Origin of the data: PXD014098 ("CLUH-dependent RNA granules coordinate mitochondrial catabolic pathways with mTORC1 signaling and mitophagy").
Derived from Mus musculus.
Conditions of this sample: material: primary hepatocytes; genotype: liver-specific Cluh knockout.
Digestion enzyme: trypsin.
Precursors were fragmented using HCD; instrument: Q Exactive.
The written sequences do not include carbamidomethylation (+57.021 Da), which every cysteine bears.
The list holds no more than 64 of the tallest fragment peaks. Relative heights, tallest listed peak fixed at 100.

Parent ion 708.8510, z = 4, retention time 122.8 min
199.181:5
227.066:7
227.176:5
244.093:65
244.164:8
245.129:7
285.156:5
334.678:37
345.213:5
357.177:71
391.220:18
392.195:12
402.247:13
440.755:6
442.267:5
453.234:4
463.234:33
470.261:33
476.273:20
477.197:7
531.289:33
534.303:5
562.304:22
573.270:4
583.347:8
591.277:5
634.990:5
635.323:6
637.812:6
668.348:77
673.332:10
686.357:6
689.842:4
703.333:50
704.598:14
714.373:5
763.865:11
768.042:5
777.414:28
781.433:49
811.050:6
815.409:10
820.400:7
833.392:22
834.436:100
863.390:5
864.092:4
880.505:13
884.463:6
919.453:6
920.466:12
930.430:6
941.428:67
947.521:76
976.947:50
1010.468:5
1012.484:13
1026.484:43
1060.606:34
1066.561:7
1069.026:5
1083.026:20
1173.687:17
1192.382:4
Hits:
#1 SRMPTLEDRTSMPYTDAVIHEVQR (confident)
Molecular formula: C119H194N36O40S2
Precursor mass error: +1.9 ppm
Backbone bonds with an ion: 12 of 23
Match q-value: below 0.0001
From protein: Cytochrome P450 2F2 (Cyp2f2, P33267)
Protein's organism: Mus musculus
Residues whose order the peaks leave open: S1-E7, R9-S11, P13-Y14, V22-R24
Explained peaks:
| m/z | ion |
|---|---|
| 334.68 | y5++ |
| 391.22 | y6++ |
| 402.25 | y3 |
| 440.76 | y7++ |
| 476.27 | y8++ |
| 477.20 | int(PYTD) |
| 531.29 | y4 |
| 634.99 | y16+++ |
| 635.32 | y16+++ isotope |
| 637.81 | b11++ |
| 668.35 | y5 |
| 673.33 | y17+++ |
| 703.33 | b12++ |
| 704.60 | precursor-NH3++++ |
| 714.37 | y12++ |
| 768.04 | b20+++ |
| 781.43 | y6 |
| 811.05 | b21+++ |
| 815.41 | b7 |
| 833.39 | b14++ |
| 880.51 | y7 |
| 930.43 | b8 |
| 941.43 | b16++ |
| 976.95 | b17++ |
| 1026.48 | b18++ |
| 1066.56 | y9 |
| 1083.03 | b19++ |
Apparently also in the isolation window: DQLLLGPTYATPK (2+, m/z 708.89): b2 244.09, y2 244.16, y3 345.21, b3 357.18, b4 470.26, b5 583.35, y7 777.41, y8 834.44, y9 947.52, y10 1060.61, y11 1173.69